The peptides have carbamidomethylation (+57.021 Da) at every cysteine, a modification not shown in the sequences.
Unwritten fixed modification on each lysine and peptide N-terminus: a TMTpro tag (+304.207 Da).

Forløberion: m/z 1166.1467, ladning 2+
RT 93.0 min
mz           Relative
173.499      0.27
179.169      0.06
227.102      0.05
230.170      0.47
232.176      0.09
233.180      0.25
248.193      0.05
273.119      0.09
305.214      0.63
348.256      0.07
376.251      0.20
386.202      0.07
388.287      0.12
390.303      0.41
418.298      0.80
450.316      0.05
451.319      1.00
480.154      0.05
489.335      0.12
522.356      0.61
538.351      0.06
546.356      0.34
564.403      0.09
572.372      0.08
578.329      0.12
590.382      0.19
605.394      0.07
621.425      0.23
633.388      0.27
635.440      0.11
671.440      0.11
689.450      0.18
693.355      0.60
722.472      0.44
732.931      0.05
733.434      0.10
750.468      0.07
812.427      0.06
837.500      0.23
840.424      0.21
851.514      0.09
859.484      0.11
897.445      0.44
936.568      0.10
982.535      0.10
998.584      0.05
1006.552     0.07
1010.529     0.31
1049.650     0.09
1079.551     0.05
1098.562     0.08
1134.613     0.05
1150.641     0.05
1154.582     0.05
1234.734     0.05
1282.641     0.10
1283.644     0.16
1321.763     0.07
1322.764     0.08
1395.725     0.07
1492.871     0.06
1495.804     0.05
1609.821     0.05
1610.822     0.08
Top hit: LCDFGISGQLVDSIAK (99%)
Modified residues: only the fixed ones | Molecular formula: C91[13C]14H173N21[15N]4O31S | Calculated mass: 2330.2801 Da | Precursor mass error: -0.5 ppm | Matched intensity: 62% | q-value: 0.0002 | Protein match: mitogen-activated protein kinase kinase (Map2k4, A0ABK0L269) | Position in protein: 281-296 | Species: Rattus norvegicus | Observed mass: 2330.279 Da | Order not fixed by the main ion series: none
Interpreted peaks: 451.319 y1, 522.356 y2, 635.440 y3, 722.472 y4, 837.500 y5, 936.568 y6, 1049.650 y7, 1234.734 y9, 1321.763 y10, 418.298 b1, 578.329 b2, 693.355 b3, 840.424 b4, 897.445 b5, 1010.529 b6, 1154.582 b8, 1282.641 b9, 1395.725 b10, 1609.821 b12, 1079.551 b7-H2O, 390.303 a1, 812.427 a4, 982.535 a6, 273.119 int. SGQ, 386.202 int. ISGQ, 480.154 int. CDFG, 305.214 intact tag, 1322.764 y10+i, 1610.822 b12+i
Probably co-isolated: LQSPEFQSLFTEGLK, charge 2, m/z 1166.65; its peaks: 546.356 b2, 564.403 y2, 621.425 y3, 633.388 b3, 750.468 y4, 851.514 y5, 859.484 b5, 998.584 y6, 1006.552 b6, 1134.613 b7

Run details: The sample was obtained from Rattus norvegicus. Sample details: material: whole brain. Enzymatic digestion was performed using trypsin. Precursors were fragmented using HCD; instrument: Orbitrap Fusion.